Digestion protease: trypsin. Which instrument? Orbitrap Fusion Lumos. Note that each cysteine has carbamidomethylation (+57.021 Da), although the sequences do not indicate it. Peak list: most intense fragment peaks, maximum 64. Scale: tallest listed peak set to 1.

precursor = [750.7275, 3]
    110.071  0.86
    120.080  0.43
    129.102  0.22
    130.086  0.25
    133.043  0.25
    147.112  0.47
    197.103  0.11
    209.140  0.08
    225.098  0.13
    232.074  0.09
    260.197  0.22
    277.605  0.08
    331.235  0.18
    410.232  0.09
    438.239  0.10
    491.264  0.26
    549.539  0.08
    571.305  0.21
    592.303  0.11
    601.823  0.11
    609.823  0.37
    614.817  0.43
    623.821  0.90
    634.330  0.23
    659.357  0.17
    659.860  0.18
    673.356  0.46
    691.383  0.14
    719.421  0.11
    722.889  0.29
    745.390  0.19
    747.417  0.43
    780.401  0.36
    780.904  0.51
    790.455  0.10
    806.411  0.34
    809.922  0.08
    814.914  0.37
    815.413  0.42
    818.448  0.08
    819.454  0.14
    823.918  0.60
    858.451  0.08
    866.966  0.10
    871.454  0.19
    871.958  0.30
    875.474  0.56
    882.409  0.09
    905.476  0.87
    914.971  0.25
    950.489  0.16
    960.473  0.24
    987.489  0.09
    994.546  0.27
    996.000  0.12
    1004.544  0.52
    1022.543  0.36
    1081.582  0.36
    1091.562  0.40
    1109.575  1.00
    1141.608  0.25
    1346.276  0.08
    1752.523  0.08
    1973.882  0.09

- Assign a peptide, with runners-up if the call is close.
  RTFATGIAGFSHVVDSICAIK - 99%

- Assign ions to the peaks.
  - 1109.575: b11
- 623.821: b12^2
- 905.476: y8
- 110.071: Imm-H
- 823.918: b16^2
- 875.474: b9
- 1004.544: y9
- 780.904: b15^2+i
- 147.112: y1
- 673.356: b13^2
- 120.080: Imm-F
- 747.417: b7
- 614.817: y11^2
- 815.413: b16-17^2
- 1091.562: b11-18
- 814.914: b16-18^2
- 1022.543: b10
- 780.401: b15^2
- 1081.582: a11
- 806.411: y7
- 871.958: b17-18^2+i
- 722.889: b14^2
- 994.546: a10
- 491.264: y4
- 130.086: y1-17
- 133.043: Imm-C(cam)
- 1141.608: y10
- 914.971: y18-17^2
- 960.473: b18^2
- 634.330: b6
- 260.197: y2
- 129.102: y1-18
- 571.305: y10^2
- 871.454: b17-18^2
- 331.235: y3
- 691.383: y6
- 225.098: internal-SH
- 996.000: b19^2
- 197.103: internal-SH-28
- 719.421: a7
- 790.455: a8
- 438.239: b9^2
- 987.489: b19-17^2
- 232.074: internal-CA
- 818.448: b8
- 858.451: b9-17